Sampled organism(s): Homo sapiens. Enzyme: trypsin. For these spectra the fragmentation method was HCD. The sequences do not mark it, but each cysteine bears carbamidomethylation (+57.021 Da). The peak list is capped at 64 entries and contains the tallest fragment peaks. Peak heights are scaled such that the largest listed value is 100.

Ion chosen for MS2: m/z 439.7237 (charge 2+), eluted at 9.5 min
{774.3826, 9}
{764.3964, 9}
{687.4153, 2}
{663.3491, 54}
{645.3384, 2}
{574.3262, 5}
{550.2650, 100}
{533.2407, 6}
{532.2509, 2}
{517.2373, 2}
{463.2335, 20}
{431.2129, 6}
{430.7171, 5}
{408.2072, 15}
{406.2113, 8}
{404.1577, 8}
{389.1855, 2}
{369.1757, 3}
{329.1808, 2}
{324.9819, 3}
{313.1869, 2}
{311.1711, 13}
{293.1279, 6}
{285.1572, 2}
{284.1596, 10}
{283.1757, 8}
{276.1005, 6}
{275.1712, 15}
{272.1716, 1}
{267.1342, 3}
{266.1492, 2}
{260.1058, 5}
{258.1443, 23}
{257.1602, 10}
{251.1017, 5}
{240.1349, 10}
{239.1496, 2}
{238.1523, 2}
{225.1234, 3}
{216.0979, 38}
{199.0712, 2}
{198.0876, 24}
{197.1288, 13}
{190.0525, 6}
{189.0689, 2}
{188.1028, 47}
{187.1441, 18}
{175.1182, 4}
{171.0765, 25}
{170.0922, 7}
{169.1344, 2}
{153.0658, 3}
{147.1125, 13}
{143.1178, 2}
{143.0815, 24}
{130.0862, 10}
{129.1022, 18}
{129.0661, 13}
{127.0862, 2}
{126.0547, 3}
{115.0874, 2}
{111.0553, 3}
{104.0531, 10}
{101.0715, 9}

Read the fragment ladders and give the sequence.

Precursor m/z 439.7237, charge 2+, neutral mass 877.433 Da.

y-ion ladder, read starting at the C-terminus, from H2O plus a proton (19.018):
y1 147.1125: +128.0947 = K
y2 275.1712: +128.0587 = Q
y3 406.2113: +131.0401 = M
y4 463.2335: +57.0222 = G
y5 550.2650: +87.0315 = S
y6 663.3491: +113.0841 = L/I
y7 764.3964: +101.0473 = T
Subtract the last y ion from the whole peptide (MH+): 114.04 = N

From a start of one proton (1.007), the b ions read from the N-terminal end:
b2 216.0979: +215.0906 = a gap that may be N + T, or Q + S (this step gives no order)
b3 329.1808: +113.0829 = L/I

The peptide in the match is NTISGMQK, at 877.433 Da by calculation. The masses do not tell L from I, so that choice is not read from the ladders.

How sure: very strong
Fragment assignments: 101.0715 -> imm(Q), 104.0531 -> imm(M), 129.1022 -> y1-H2O, 130.0862 -> y1-NH3, 147.1125 -> y1, 188.1028 -> a2, 189.0689 -> internal-GM, 198.0876 -> b2-H2O, 199.0712 -> b2-NH3, 216.0979 -> b2, 257.1602 -> y2-H2O, 258.1443 -> y2-NH3, 260.1058 -> internal-MQ, 275.1712 -> y2, 276.1005 -> internal-SGM, 311.1711 -> b3-H2O, 329.1808 -> b3, 389.1855 -> y3-NH3, 404.1577 -> internal-SGMQ, 406.2113 -> y3, 430.7171 -> p-H2O^2+, 431.2129 -> p-NH3^2+, 463.2335 -> y4, 532.2509 -> y5-H2O, 533.2407 -> y5-NH3, 550.2650 -> y5, 645.3384 -> y6-H2O, 663.3491 -> y6, 764.3964 -> y7